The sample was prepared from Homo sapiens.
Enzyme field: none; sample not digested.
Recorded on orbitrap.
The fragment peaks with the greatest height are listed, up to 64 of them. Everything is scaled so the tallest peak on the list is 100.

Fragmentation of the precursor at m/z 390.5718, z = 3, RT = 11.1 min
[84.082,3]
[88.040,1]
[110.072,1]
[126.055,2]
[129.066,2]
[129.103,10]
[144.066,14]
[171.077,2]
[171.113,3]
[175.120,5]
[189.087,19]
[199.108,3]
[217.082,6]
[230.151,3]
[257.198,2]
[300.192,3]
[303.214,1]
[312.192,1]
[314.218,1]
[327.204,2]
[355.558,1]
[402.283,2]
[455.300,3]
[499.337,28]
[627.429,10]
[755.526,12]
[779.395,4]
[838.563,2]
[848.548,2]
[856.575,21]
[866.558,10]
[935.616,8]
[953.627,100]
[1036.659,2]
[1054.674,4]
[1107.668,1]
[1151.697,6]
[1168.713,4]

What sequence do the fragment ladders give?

The precursor, m/z 390.5718 with charge state 3+, has neutral mass 1168.694 Da.

We read the y series from the C-terminus, starting from water plus a proton (19.018):
y1 175.120: +156.102 = R
y2 303.214: +128.094 = K
y3 402.283: +99.069 = V
y4 499.337: +97.054 = P
y5 627.429: +128.092 = K
y6 755.526: +128.097 = K
y7 856.575: +101.049 = T
y8 953.627: +97.052 = P
y9 1054.674: +101.047 = T
MH+ - last y ion: 115.03 = D

Match: DTPTKKPVKR, calculated mass 1168.693 Da.

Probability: 99%
Assignments: {"immonium K-NH3": 84.082, "a1": 88.040, "int. TP-CO": 171.113, "y1": 175.120, "a2": 189.087, "int. TP": 199.108, "b2": 217.082, "int. TK": 230.151, "int. KK": 257.198, "y2": 303.214, "y5^2+": 314.218, "int. PTK": 327.204, "y3": 402.283, "int. PTKK": 455.300, "y4": 499.337, "y5": 627.429, "y6": 755.526, "y7-H2O": 838.563, "y7": 856.575, "y8-H2O": 935.616, "y8": 953.627, "y9-H2O": 1036.659, "y9": 1054.674}